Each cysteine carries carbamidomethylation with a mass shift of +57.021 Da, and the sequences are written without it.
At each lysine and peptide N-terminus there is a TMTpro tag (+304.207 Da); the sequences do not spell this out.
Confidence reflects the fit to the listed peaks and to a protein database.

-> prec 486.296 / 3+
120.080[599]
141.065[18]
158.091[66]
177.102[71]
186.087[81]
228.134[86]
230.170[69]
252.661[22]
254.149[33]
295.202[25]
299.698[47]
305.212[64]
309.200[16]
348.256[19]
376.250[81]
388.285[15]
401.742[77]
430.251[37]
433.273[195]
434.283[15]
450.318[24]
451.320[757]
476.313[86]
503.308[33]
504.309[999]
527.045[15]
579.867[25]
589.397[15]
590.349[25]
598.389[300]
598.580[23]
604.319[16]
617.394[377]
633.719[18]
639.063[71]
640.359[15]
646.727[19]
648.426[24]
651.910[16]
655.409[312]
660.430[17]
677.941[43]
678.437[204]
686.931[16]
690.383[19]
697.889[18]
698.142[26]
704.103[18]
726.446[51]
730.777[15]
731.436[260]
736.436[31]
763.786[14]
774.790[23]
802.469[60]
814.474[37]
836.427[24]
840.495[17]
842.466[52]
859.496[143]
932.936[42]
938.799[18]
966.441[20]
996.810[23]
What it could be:
  AGALNAGFK | near certain
Monoisotopic mass: 1455.8695 Da; Intensity explained: 78%; Bond coverage: 8 of 8; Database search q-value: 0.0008; Protein match: Glial fibrillary acidic protein (GFAP, P14136)
Annotated peaks: y1 451.320, y2 598.389, y2^2+ 299.698, y3 655.409, y4 726.446, y5 840.495, b1 376.250, b2 433.273, b3 504.309, b4 617.394, b5 731.436, b6 802.469, b7 859.496, b7-17 842.466, a1 348.256, a3 476.313, a4 589.397, internal NA-28 158.091, internal NA 186.087, internal LN 228.134, immonium F 120.080, tag ion 305.212

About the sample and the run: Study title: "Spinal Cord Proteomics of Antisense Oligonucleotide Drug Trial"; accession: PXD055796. The specimen is from Homo sapiens. The protease here was trypsin. Acquired on Orbitrap Astral with HCD.